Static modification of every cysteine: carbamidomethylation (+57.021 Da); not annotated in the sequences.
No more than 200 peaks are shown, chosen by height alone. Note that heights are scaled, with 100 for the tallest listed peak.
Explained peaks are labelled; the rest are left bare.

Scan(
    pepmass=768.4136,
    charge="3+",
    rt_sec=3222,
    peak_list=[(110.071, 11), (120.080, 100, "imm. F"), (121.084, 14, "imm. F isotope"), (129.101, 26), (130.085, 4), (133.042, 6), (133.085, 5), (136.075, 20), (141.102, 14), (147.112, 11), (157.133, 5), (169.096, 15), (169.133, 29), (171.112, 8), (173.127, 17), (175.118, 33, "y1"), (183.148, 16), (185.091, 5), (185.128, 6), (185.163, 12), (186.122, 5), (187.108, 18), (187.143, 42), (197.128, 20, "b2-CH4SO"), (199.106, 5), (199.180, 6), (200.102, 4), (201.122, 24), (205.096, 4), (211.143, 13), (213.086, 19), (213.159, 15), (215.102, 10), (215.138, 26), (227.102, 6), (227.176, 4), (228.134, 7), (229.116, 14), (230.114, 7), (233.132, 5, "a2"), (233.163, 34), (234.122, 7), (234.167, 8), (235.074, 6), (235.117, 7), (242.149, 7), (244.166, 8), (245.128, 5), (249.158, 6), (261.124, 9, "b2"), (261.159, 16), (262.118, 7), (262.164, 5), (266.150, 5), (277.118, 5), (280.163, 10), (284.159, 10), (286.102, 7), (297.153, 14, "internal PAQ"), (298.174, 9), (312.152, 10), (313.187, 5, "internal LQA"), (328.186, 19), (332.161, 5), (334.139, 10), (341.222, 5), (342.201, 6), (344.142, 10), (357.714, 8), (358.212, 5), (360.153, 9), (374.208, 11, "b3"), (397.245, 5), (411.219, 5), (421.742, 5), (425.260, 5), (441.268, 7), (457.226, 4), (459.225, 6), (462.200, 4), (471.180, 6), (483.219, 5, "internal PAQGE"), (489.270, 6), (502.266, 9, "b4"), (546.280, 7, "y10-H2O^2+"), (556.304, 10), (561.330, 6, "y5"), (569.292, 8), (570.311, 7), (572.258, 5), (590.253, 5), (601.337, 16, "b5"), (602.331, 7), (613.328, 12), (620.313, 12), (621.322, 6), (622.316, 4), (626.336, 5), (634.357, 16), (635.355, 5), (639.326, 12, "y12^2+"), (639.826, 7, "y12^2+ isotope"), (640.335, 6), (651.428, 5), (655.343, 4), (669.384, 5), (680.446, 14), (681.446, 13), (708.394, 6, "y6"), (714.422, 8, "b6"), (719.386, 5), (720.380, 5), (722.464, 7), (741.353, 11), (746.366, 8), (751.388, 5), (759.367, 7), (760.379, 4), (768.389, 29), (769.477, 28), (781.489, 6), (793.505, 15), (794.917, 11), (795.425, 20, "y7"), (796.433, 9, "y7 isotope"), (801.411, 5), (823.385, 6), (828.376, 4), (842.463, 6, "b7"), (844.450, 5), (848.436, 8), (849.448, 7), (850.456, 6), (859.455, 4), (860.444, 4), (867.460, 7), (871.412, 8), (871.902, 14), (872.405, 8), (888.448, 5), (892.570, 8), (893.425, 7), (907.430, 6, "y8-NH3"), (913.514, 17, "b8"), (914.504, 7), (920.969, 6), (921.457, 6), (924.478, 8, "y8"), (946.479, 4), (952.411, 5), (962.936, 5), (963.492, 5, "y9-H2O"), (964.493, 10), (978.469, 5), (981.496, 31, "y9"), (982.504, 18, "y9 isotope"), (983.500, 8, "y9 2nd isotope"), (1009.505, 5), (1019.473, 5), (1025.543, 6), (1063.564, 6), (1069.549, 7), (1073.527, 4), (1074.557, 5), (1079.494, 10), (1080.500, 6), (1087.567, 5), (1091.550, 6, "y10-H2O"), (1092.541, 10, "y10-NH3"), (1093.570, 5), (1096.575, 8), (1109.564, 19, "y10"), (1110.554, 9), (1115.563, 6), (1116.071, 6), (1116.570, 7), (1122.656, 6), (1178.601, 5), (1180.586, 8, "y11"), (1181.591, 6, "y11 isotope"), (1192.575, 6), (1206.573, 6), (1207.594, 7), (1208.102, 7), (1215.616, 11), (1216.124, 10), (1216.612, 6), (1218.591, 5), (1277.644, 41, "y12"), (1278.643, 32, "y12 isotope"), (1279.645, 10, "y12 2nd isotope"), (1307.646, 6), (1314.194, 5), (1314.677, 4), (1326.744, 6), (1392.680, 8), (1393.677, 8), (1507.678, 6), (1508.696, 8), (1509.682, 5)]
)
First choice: M[+15.9949]LLQVLQALPAQGESFTTLAR
Conf.: high
Other possibilities: none
Elemental formula: C102H171N27O31S
Error: -7.2 ppm
Bonds covered: 16 of 20
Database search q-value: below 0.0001
Species: Homo sapiens
Neutral mass: 2302.219 Da
Order not fixed by the main ion series: M1-L2, T17-A20

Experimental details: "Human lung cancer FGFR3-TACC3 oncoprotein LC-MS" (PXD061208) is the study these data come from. The sample analysed here came from Homo sapiens. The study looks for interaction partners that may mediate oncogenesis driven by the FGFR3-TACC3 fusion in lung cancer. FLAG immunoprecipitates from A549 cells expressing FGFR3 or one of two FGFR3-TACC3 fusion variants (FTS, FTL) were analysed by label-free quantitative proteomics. The sample: strain: A549; material: cell lysate immunoprecipitate; extract: anti-FLAG immunoprecipitation. Proteolytic enzyme: trypsin. Tandem mass spectra were obtained on Orbitrap Exploris 480 by means of HCD fragmentation.